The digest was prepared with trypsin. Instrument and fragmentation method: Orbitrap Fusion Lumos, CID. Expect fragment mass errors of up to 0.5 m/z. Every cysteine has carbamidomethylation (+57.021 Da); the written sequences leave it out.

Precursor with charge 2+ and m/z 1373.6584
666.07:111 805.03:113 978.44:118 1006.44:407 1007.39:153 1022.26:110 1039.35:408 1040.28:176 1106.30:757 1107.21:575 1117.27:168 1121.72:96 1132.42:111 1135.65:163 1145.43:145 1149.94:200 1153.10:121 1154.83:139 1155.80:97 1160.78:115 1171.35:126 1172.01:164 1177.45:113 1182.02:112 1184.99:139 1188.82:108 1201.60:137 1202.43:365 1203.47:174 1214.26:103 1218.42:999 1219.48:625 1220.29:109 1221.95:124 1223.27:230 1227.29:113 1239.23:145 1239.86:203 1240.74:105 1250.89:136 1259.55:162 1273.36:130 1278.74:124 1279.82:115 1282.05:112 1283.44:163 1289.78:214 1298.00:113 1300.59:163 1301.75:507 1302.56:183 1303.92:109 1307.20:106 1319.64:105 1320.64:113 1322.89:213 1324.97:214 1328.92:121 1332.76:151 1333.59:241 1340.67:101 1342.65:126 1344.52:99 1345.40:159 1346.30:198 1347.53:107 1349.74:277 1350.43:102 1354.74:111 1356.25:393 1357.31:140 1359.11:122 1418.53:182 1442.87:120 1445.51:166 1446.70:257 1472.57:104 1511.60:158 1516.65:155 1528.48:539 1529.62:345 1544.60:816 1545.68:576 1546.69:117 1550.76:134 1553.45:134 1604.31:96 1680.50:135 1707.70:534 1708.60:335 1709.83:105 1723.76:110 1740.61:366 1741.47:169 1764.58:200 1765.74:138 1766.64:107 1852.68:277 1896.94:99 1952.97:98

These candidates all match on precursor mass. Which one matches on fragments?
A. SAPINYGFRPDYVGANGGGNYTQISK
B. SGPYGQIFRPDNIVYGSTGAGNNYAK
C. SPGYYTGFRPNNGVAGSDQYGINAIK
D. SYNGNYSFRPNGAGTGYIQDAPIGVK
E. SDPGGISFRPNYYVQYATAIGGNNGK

B, namely SGPYGQIFRPDNIVYGSTGAGNNYAK. b and y ions with a match: 9 for A, 18 for B, 6 for C, 7 for D and 2 for E.

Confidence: confident
What each peak is: 666.07 y6+, 1039.35 y11+, 1202.43 y12+, 1528.48 y15+, 1740.61 y17+, 1896.94 y18+, 1006.44 b9+, 1218.42 b11+, 1445.51 b13+, 1544.60 b14+, 1707.70 b15+, 1764.58 b16+, 1952.97 b18+, 1283.44 y13-H2O+, 1511.60 y15-NH3+, 978.44 a9+, 1301.75 y24++ or y13+, 1007.39 b9+ 13C, 1040.28 y11+ 13C, 1203.47 y12+ 13C, 1219.48 b11+ 13C, 1529.62 y15+ 13C, 1545.68 b14+ 13C, 1708.60 b15+ 13C, 1741.47 y17+ 13C, 1765.74 b16+ 13C